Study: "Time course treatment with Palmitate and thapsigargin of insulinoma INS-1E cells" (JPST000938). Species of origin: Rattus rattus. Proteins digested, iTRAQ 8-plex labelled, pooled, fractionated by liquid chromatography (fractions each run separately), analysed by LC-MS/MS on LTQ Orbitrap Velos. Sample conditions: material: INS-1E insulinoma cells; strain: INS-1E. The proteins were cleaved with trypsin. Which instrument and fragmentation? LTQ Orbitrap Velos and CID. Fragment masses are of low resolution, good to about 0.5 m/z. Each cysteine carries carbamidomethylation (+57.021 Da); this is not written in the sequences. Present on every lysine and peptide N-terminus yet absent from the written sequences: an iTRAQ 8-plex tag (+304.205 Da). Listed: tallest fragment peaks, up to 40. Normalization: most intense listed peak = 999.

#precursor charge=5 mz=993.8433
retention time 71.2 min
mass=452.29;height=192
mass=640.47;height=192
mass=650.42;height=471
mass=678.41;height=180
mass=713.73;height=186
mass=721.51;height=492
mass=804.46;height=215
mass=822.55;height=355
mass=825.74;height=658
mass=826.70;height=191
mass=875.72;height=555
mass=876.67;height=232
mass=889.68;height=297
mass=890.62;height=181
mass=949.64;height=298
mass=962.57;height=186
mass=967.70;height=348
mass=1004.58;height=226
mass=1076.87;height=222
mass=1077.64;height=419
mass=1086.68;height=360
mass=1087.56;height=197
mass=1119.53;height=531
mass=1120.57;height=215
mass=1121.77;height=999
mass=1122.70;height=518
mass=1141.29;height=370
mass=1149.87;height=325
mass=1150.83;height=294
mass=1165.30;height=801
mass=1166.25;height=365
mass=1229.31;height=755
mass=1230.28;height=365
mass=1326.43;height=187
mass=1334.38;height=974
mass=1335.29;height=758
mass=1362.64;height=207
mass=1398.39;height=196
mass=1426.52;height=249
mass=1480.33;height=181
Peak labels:
1121.77: y18++
1334.38: y22++
1165.30: y19++
1229.31: y20++
1119.53: y9
721.51: b4
650.42: b3
1086.68: b7
822.55: b5
889.68: b13++
1004.58: y8-H2O or b15++
1120.57: y9 13C
804.46: b5-H2O
1362.64: b21++
1087.56: b7 13C
1398.39: y23++
452.29: b1
640.47: y10++
678.41: y5
ID: M[Oxidation]VVATYTCDQCGAETYQPIQSPTFMPLIM[Dioxidation]CPSQECQTNR, 0.20; M[Oxidation]VVATYTCDQCGAETYQPIQSPTFM[Dioxidation]PLIMCPSQECQTNR, 0.15
Measured neutral mass: 4964.180 Da